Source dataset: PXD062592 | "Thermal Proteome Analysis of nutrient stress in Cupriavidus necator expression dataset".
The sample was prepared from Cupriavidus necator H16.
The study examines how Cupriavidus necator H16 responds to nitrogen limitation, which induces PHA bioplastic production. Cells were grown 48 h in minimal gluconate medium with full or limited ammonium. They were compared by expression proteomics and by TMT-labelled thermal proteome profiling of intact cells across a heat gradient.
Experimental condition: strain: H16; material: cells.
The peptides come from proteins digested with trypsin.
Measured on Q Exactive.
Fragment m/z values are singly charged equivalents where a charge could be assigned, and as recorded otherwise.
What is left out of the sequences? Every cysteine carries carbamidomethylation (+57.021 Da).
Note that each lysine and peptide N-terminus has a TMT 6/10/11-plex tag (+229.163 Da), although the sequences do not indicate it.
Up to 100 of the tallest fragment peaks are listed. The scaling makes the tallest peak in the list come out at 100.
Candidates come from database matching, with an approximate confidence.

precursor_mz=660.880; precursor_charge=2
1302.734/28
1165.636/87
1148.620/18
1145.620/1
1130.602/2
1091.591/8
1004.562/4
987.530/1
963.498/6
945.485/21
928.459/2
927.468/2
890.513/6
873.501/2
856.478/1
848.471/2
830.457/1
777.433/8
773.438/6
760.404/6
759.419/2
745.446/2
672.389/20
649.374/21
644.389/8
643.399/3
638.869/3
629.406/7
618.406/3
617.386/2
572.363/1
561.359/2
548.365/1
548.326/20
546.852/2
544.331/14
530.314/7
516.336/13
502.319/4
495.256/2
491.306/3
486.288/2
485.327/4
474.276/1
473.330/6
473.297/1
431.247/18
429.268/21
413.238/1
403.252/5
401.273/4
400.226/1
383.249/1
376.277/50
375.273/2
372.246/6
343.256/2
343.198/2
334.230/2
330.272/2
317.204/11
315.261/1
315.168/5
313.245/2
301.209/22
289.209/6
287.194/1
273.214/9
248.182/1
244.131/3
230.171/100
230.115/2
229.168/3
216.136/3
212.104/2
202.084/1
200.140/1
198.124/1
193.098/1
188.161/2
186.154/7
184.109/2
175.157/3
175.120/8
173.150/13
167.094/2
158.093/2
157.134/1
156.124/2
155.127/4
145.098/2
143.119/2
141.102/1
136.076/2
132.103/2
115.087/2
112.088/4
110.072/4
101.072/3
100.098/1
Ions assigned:
376.277 → y1
491.306 → y2
548.326 → y3
649.374 → y4
777.433 → y5
890.513 → y6
1004.562 → y7
317.204 → b1
431.247 → b2
544.331 → b3
672.389 → b4
773.438 → b5
830.457 → b6
945.485 → b7
473.297 → y2-H2O
474.276 → y2-NH3
530.314 → y3-H2O
759.419 → y5-H2O
760.404 → y5-NH3
987.530 → y7-NH3
413.238 → b2-H2O
927.468 → b7-H2O
928.459 → b7-NH3
289.209 → a1
403.252 → a2
516.336 → a3
745.446 → a5
343.198 → internal LQT
101.072 → imm Q
230.171 → whole tag
Candidates: {"SNLQTGDK": "99%"}
Elemental formula: C50[13C]8H99N13[15N]2O19 | Theoretical neutral mass: 1319.7451 Da | Share of listed intensity explained: 49% | Bonds covered: 7 of 7 | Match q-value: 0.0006 | Source protein: Hypothetical lipoprotein (H16_B2304, Q0JYT8) | Termini: one end was not made by the enzyme